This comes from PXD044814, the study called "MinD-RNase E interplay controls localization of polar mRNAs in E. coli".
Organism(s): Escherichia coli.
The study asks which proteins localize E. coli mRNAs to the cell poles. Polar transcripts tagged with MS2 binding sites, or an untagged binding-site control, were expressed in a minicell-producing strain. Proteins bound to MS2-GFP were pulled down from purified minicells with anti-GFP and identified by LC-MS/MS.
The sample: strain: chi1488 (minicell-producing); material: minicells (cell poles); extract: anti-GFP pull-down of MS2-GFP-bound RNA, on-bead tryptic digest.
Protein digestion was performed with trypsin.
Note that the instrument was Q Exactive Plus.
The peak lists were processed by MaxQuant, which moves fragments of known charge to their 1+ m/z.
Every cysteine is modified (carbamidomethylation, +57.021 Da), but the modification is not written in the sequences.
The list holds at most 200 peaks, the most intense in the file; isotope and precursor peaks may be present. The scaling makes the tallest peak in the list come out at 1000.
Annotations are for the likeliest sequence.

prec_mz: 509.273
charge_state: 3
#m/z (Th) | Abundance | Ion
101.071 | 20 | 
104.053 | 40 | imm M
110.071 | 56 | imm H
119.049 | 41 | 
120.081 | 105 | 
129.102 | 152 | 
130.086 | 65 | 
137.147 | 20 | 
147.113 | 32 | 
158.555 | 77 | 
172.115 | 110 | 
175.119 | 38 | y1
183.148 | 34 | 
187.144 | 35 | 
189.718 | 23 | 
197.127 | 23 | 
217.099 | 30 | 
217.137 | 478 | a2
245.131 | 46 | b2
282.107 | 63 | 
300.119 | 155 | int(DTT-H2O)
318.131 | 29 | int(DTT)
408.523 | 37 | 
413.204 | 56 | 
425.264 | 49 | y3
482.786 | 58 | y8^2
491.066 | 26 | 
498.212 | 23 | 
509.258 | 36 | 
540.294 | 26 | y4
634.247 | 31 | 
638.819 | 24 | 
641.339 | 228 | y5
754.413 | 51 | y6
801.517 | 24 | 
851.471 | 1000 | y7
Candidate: MIDTTLPLTDIHR
Confidence: 99%
Alternatives: none found
Mods: none; Chemical formula: C66H112N18O21S; Theoretical neutral mass: 1524.7970 Da; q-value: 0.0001; From protein: Adenosine deaminase (add, Q8X661); Precursor neutral mass: 1524.797 Da; Stretches of unproven order: M1-I2, D3-T5, I11-H12